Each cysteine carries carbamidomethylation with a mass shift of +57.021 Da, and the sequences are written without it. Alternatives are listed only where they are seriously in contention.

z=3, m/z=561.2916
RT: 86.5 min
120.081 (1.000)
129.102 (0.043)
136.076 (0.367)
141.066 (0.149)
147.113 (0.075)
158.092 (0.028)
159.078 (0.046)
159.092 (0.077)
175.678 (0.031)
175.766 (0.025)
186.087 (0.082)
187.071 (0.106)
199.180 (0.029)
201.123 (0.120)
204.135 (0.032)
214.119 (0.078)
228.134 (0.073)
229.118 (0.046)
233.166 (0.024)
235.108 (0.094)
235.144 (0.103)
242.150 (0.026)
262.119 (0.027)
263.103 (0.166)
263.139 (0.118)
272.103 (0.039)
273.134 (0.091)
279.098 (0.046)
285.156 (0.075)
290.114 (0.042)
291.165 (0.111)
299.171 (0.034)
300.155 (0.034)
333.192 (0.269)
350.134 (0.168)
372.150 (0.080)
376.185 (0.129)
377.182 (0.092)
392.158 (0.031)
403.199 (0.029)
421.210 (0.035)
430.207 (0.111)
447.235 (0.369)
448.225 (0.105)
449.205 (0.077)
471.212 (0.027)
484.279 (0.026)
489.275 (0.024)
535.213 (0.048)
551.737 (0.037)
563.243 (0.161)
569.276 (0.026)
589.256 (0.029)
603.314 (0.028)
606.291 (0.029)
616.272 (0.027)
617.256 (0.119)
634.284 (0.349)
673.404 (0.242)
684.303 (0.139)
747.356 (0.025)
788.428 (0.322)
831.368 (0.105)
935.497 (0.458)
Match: ADYVNAIFDIINWK (very strong, 99%)
Molecular formula: C80H116N18O22; Error: +1.1 ppm; Explained intensity: 80%; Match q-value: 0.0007; From protein: Superoxide dismutase (PSYICH_LOCUS7452, A0A9P0CQ10); Taxon: Psylliodes chrysocephalus; Precursor neutral mass: 1680.853 Da; Order not shown by the fragments: A1-D2
Fragment assignments: y1 147.113; y2 333.192; y3 447.235; y5 673.404; y6 788.428; y7 935.497; b2 187.071; b3 350.134; b4 449.205; b5 563.243; b6 634.284; y1-H2O 129.102; y3-NH3 430.207; b6-H2O 616.272; b6-NH3 617.256; a2 159.078; a4 421.210; a6 606.291; int(NA-CO) 158.092; int(NA) 186.087; int(DI-CO) 201.123; int(VN) 214.119; int(IN) 228.134; int(DI) 229.118; int(FD-CO) 235.108; int(YV-CO) 235.144; int(FD) 263.103; int(YV) 263.139; int(DY) 279.098; int(VNA) 285.156; int(NAI) 299.171; int(IFD) 376.185; int(YVN) 377.182; immonium F 120.081; immonium Y 136.076; immonium W 159.092

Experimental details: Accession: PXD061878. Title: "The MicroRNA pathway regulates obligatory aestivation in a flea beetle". This sample is of Psylliodes chrysocephalus origin. Conditions of this sample: material: whole body, adult females (pool of 4). Protein cleavage by trypsin. Fragment spectra were generated by HCD and measured on Q Exactive.